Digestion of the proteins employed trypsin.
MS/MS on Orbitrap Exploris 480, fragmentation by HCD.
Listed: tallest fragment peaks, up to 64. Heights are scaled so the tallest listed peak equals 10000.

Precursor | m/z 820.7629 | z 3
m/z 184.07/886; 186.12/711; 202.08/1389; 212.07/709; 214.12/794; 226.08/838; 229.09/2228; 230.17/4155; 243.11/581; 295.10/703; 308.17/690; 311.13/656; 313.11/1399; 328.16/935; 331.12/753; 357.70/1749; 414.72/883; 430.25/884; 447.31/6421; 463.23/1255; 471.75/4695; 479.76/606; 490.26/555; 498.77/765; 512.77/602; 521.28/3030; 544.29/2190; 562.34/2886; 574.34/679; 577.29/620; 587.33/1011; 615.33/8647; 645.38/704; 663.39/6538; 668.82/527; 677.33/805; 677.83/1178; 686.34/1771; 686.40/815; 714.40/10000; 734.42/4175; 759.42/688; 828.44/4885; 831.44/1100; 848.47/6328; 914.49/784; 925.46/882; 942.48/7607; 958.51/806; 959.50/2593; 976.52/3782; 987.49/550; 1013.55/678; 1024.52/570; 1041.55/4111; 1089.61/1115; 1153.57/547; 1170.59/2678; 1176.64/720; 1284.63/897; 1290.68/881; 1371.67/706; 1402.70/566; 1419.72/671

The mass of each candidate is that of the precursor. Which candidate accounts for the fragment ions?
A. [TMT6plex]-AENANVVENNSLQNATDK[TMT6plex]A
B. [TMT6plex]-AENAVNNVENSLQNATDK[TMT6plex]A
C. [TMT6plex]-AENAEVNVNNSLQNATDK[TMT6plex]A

B

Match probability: 0.99
Fragment assignments: y2 447.31; y3 562.34; y4 663.39; y5 734.42; y6 848.47; y7 976.52; y8 1089.61; y9 1176.64; y10 1290.68; y11 1419.72; b2 430.25; b3 544.29; b4 615.33; b5 714.40; b6 828.44; b7 942.48; b8 1041.55; b9 1170.59; b10 1284.63; b11 1371.67; y4-H2O 645.38; y6-NH3 831.44; y7-H2O 958.51; y7-NH3 959.50; y7-H2O++ 479.76; y11-NH3 1402.70; b7-NH3 925.46; b8-NH3 1024.52; b9-NH3 1153.57; a4 587.33; a5 686.40; a7 914.49; a8 1013.55; NS-H2O internal 184.07; VN-CO internal 186.12; NS internal 202.08; VN internal 214.12; NN internal 229.09; QN internal 243.11; ENS-H2O internal 313.11; VNN internal 328.16; ENS internal 331.12; TDK[TMT6plex] internal 574.34; cleaved tag 230.17